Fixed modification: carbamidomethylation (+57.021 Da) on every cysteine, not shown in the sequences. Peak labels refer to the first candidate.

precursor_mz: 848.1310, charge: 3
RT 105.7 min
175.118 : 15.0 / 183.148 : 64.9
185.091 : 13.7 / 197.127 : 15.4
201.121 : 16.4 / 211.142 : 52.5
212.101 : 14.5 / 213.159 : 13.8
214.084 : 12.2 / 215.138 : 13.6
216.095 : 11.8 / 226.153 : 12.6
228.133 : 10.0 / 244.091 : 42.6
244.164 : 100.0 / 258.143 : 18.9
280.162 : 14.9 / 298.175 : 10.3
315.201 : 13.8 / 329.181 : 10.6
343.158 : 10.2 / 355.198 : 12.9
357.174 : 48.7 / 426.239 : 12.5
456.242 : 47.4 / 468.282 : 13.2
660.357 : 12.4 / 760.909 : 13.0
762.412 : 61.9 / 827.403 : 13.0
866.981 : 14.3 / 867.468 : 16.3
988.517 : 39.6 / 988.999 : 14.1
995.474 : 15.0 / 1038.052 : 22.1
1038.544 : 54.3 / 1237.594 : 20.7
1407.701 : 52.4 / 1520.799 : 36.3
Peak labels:
244.164 → y2
315.201 → y3
1237.594 → y12
1407.701 → y14
1520.799 → y15
760.909 → y15(2+)
866.981 → y17(2+)
988.517 → y19(2+)
1038.052 → y20(2+)
762.412 → y22(3+)
258.143 → b3
355.198 → b4
468.282 → b5
226.153 → y2-18
298.175 → y3-17
456.242 → y5-17
228.133 → y5-18(2+)
183.148 → int. PL-28
185.091 → int. SP
211.142 → int. PL
213.159 → int. LV
216.095 → int. NE-28
244.091 → int. NE
343.158 → int. VNE
357.174 → int. NEL
Proposed sequence: LGSPLVNELVIGLADKDTFSSAAPK
Certainty: 0.90
Matched intensity: 75%; Backbone bonds with an ion: 10 of 24; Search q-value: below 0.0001; Precursor neutral mass: 2541.371 Da

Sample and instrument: Proteins were cut into peptides with trypsin. What were the spectra measured on? Q Exactive.